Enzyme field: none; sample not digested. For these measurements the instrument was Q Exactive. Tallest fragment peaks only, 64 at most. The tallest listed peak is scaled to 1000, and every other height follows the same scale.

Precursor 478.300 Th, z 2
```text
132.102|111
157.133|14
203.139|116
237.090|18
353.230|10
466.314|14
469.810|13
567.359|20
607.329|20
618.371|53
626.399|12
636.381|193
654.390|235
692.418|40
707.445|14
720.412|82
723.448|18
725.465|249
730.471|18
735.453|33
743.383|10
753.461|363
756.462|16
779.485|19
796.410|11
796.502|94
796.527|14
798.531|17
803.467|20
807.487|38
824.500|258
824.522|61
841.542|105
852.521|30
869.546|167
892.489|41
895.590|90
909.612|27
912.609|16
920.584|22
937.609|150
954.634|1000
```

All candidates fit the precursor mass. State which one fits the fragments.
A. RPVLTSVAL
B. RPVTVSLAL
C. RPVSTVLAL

Answer: A
b and y ions matched to peaks: 8 for A, 5 for B and 5 for C.

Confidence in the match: firm
Peak annotations: 753.461 -> b7; 824.500 -> b8; 725.465 -> a7; 654.390 -> b6; 636.381 -> b6-H2O; 203.139 -> y2; 132.102 -> y1; 796.502 -> a8; 735.453 -> b7-H2O; 567.359 -> b5; 466.314 -> b4; 626.399 -> a6; 353.230 -> b3